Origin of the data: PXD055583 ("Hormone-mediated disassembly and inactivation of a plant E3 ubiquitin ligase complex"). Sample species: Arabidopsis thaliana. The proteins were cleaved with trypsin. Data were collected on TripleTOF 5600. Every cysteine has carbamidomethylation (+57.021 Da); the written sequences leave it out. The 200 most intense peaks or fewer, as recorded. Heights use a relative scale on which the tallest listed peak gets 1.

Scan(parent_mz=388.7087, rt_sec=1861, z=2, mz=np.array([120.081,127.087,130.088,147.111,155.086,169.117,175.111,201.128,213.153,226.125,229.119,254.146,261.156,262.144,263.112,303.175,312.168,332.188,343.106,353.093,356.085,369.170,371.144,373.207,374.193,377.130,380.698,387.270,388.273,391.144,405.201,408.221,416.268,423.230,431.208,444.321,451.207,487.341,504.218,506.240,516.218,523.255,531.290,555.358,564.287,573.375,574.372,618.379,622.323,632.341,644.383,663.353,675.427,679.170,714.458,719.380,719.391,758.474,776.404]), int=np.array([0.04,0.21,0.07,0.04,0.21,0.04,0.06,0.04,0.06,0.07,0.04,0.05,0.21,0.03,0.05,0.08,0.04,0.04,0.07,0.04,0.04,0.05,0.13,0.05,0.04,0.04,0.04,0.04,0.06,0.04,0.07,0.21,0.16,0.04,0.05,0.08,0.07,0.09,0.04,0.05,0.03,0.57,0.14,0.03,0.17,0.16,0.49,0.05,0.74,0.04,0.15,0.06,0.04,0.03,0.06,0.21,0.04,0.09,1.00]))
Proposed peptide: GPVDFNK
Conf.: 99%
Elemental formula: C35H53N9O11
Calculated mass: 775.3865 Da
Precursor mass error: +21.1 ppm
Matched intensity: 34%
Bond coverage: 6 of 6
Observed mass: 775.403 Da
What each peak is: 120.08 (F immonium); 127.09 (a2); 130.09 (y1-NH3); 147.11 (y1); 254.15 (b3); 261.16 (y2); 369.17 (b4); 408.22 (y3); 523.26 (y4); 622.32 (y5); 719.38 (y6)